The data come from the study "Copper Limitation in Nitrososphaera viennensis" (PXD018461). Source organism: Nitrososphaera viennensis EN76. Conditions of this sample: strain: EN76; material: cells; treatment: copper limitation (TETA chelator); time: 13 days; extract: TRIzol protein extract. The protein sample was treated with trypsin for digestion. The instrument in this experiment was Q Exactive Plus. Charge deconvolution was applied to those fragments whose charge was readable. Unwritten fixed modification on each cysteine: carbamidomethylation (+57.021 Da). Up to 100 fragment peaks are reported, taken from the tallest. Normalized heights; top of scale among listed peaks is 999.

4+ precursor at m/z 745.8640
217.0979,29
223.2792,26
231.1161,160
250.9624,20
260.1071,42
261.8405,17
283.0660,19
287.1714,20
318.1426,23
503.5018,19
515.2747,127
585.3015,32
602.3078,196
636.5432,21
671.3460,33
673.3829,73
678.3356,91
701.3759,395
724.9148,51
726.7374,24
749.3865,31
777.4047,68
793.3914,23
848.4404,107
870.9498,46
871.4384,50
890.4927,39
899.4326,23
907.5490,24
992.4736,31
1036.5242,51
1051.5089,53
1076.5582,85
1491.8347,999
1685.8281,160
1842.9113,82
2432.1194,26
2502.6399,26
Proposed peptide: RMVASGVFSTMQTGADGAHWLVYGPWR
Estimated confidence: 90%
Also possible: none
Mods: none
Molecular formula: C134H198N38O36S2
Theoretical neutral mass: 2979.4272 Da
Precursor mass error: -0.1 ppm
Bond coverage: 11 of 26
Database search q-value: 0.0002
Source protein: Uncharacterized protein (NVIE_011380, A0A060HFH9)
Species: Nitrososphaera viennensis
Neutral mass: 2979.427 Da
Peak assignments:
701.3759: b7
602.3078: b6
231.1161: MV internal
1685.8281: y15
515.2747: y4
848.4404: b8
678.3356: y5
1076.5582: y8
673.3829: a7
777.4047: y6
1036.5242: b10
260.1071: MQ internal
890.4927: y7
671.3460: y11^2
318.1426: YGP internal